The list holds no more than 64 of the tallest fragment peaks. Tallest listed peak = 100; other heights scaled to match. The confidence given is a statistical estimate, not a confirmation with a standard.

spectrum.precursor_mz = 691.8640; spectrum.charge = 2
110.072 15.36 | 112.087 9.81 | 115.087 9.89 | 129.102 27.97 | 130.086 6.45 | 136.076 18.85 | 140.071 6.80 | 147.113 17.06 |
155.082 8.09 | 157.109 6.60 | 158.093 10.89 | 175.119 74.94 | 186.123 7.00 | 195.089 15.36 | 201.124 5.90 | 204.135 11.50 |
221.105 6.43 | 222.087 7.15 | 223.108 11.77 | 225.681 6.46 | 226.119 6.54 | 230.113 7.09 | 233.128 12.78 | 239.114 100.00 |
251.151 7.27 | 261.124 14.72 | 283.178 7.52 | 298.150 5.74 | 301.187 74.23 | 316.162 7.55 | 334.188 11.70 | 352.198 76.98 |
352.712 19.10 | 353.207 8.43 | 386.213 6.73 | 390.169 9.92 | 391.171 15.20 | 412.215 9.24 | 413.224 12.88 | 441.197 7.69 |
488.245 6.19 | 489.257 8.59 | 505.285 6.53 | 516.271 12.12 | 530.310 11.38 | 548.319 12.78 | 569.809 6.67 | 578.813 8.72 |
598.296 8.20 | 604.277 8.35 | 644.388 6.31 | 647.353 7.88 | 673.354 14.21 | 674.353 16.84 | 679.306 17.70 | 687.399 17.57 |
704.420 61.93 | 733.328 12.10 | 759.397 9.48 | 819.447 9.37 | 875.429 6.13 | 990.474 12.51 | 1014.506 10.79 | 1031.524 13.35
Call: THLPDDPYLRR (confident)
Modified residues: none | Calculated mass: 1381.7102 Da | Neutral mass: 1381.713 Da
Peak labels:
mz,ion
239.114,b2
352.198,b3
175.119,y1
704.420,y5
352.712,y5^2
136.076,imm. Y
679.306,b6
687.399,y5-NH3
110.072,imm. H
261.124,internal PY
1031.524,y8
233.128,internal PY-CO
516.271,y8^2
334.188,b3-H2O
530.310,internal PYLR
158.093,y1-NH3
1014.506,y8-NH3
112.087,imm. R-NH3
819.447,y6
441.197,internal LPDD
251.151,internal HL
157.109,y1-H2O
221.105,b2-H2O

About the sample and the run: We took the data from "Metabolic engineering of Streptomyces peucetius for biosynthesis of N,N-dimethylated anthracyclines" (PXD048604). The sample originates from Streptomyces peucetius subsp. caesius. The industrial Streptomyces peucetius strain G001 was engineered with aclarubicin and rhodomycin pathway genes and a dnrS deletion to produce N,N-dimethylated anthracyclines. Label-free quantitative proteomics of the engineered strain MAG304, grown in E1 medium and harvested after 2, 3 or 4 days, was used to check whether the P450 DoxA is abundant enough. Proteolysis was carried out with trypsin. Setup: Q Exactive HF, HCD.